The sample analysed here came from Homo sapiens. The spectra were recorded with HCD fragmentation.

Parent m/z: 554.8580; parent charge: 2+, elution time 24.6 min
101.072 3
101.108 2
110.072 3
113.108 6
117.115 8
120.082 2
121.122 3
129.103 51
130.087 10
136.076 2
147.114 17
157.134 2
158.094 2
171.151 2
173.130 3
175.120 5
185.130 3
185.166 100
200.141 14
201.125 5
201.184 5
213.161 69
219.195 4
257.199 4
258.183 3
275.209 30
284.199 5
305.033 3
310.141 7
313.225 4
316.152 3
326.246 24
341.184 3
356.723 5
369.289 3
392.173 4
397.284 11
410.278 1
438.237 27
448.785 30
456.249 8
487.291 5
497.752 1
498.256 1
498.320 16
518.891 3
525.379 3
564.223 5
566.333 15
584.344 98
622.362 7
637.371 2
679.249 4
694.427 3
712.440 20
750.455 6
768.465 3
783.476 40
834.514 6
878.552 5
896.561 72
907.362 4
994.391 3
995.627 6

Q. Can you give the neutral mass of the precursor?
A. The neutral mass is 1107.701 Da, from (m/z − 1.00728) × 2.

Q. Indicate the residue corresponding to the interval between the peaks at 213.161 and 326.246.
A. The distance between the peaks is 113.085, which fits the residue mass of leucine or isoleucine (L/I), 113.084.

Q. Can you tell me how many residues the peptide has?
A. 10 residues long.

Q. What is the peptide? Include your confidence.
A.
  IVLAKPPDKK 0.99

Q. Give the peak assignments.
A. y1 +K (147.114), y2 +K (275.209), y4 +PD (487.291), y5 +P (584.344), y6 +K (712.440), y6^2 (356.723), y7 +A (783.476), y8 +L (896.561), y8^2 (448.785), y9 +V (995.627), y9^2 (498.320), b2 +IV (213.161), b3 +L (326.246), b4 +A (397.284), b5 +K (525.379), b8 +PPD (834.514), y1-H2O (129.103), y1-NH3 (130.087), y2-H2O (257.199), y2-NH3 (258.183), y5-H2O (566.333), y6-H2O (694.427), y8-H2O (878.552), a2 (185.166), a4 (369.289), int(LA-CO) (157.134), int(LA) (185.130), int(AK) (200.141), int(VLA) (284.199), int(PPD) (310.141), int(LAK) (313.225), int(PDK) (341.184), int(LAKP) (410.278), int(KPPD) (438.237), Imm-K (101.108)

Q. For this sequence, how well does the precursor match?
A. Against the calculated m/z of 554.8581, the error is -0.1 ppm.

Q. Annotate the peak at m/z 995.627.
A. Identity of m/z 995.627: y9 - the last 9 residues (VLAKPPDKK), charge 1+.

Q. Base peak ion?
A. The annotation at m/z 185.166 is a2, which stands for the first 2 residues (IV), charge 1+, minus CO.

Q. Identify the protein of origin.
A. Heterogeneous nuclear ribonucleoprotein R (HNRNPR, O43390), residues 406 to 415.